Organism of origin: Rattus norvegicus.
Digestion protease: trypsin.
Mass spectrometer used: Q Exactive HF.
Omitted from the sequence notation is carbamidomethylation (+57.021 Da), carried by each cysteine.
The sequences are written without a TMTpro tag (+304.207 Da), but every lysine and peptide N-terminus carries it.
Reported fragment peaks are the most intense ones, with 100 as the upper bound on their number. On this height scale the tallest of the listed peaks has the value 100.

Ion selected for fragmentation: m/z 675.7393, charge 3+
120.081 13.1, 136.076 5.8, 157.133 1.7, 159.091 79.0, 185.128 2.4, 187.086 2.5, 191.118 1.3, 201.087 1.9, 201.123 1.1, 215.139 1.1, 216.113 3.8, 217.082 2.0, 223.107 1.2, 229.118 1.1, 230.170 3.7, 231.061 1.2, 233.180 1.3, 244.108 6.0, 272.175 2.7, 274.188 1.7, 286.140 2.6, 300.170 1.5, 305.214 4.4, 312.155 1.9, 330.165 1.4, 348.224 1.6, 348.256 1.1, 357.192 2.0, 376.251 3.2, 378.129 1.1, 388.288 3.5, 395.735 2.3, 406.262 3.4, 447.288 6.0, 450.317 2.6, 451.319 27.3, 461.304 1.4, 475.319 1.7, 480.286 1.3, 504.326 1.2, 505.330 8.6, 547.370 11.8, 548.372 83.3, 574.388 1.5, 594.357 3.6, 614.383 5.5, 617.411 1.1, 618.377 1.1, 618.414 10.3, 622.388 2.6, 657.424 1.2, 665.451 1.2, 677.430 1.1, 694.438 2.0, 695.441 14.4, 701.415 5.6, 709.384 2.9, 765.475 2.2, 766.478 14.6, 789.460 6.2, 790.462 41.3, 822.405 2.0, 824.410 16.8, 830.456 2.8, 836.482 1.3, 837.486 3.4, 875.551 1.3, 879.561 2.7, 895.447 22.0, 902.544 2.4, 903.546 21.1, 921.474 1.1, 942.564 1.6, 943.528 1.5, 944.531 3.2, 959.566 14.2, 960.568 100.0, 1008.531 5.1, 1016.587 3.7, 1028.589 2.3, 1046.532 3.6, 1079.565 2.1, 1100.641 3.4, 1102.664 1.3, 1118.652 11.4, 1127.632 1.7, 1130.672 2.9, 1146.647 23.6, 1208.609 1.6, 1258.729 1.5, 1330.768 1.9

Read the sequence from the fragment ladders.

The uncharged mass of the precursor at m/z 675.7393 (3+) is 2024.196 Da.

From a start of water plus a proton (19.018), the y ions read from the C-terminal end:
y1 451.319: +432.301 = K(+304.21)
y2 548.372: +97.053 = P
y3 695.441: +147.069 = F
y4 766.478: +71.037 = A
y5 879.561: +113.083 = L/I
The last y ion falls 1145.64 short of MH+, which corresponds to a stretch of undetermined residues

The b ions, taken from the N-terminus, build up from a proton (1.007):
b1 406.262: +405.255 = T with the terminal +304.21
b2 505.330: +99.068 = V
b3 618.414: +113.084 = L/I
b5 790.462: +172.048 = perhaps D + G (order unknown)
b6 903.546: +113.084 = L/I
b7 960.568: +57.022 = G
b8 1146.647: +186.079 = W
b10 1330.768: +184.121 = perhaps A + L/I (order unknown)
How far from the last b ion to MH+ minus water? 676.42 = a stretch of undetermined residues

Sequence with mass gaps: TVL(172.048 Da)LGWLAFPK. Each L may be isoleucine.

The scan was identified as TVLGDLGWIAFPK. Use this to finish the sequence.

172.048: GD, 172.048 by calculation
Calculated mass 2024.196 Da; observed 2024.196 Da.

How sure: 0.99
Annotation: 120.08 = F immonium, 157.13 = int(IA-CO), 159.09 = W immonium, 185.13 = int(IA), 201.12 = int(DL-CO), 216.11 = int(GW-CO), 229.12 = int(DL), 244.11 = int(GW), 272.18 = int(WI-CO), 286.14 = int(LGD), 300.17 = int(WI), 305.21 = intact tag, 348.22 = y3++, 357.19 = int(LGW), 406.26 = b1, 451.32 = y1, 505.33 = b2, 548.37 = y2, 618.38 = y8++, 618.41 = b3, 657.42 = b4-H2O, 677.43 = y3-H2O, 695.44 = y3, 766.48 = y4, 790.46 = b5, 875.55 = a6, 879.56 = y5, 903.55 = b6, 942.56 = b7-H2O, 960.57 = b7, 1118.65 = a8, 1146.65 = b8, 1330.77 = b10